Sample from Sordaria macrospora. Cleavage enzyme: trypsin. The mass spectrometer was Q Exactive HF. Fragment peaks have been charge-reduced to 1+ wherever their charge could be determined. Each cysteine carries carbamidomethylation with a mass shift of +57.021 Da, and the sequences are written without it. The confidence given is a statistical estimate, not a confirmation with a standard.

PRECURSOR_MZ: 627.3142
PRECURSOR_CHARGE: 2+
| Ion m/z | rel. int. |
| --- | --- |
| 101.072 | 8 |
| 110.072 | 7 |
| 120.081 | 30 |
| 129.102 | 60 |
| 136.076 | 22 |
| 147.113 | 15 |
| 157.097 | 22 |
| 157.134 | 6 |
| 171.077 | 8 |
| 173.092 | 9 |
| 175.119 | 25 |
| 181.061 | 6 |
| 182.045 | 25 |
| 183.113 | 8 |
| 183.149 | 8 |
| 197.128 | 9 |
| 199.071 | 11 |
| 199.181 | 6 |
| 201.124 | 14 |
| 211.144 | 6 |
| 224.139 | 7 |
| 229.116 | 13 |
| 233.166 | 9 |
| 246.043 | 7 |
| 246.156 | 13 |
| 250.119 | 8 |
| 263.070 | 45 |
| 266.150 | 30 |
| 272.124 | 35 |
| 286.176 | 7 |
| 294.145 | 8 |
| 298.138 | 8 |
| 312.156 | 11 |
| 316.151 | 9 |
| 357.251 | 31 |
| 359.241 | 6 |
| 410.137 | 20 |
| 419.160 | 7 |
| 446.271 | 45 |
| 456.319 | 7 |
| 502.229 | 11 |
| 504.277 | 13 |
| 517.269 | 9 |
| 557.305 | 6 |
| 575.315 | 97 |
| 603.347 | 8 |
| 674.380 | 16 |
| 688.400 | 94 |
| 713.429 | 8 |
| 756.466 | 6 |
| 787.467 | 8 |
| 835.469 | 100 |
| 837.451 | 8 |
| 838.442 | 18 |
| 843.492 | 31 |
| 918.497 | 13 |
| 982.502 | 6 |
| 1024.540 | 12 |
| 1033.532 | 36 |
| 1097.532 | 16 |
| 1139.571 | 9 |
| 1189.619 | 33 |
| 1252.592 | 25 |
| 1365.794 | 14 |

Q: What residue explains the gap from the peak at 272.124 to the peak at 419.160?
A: gap=147.036; residue=methionine (M) with oxidation; residue mass=147.035

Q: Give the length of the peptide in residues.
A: Number of residues: 11.

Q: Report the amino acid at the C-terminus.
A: Arginine, i.e. R.

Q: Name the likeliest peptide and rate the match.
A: GVDM(ox)FIESLAR (confidence 99%)

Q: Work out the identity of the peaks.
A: 120.081 F immonium | 129.102 a2 | 157.097 b2 | 175.119 y1 | 183.113 int(SL-H2O) | 201.124 int(SL) | 246.156 y2 | 263.070 int(DM(ox)) | 272.124 b3 | 359.241 y3 | 410.137 int(DM(ox)F) | 419.160 b4 | 446.271 y4 | 502.229 b5-CH4SO | 557.305 y5-H2O | 575.315 y5 | 688.400 y6 | 835.469 y7 | 982.502 y8 | 1033.532 y9-CH4SO | 1097.532 y9

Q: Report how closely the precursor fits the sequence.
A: Calc. m/z 627.3134, error +1.3 ppm.

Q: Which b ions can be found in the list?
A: b2, b3 and b4.

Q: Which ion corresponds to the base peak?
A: The signal at m/z 835.469 corresponds to y7, namely the last 7 residues (FIESLAR), charge 1+.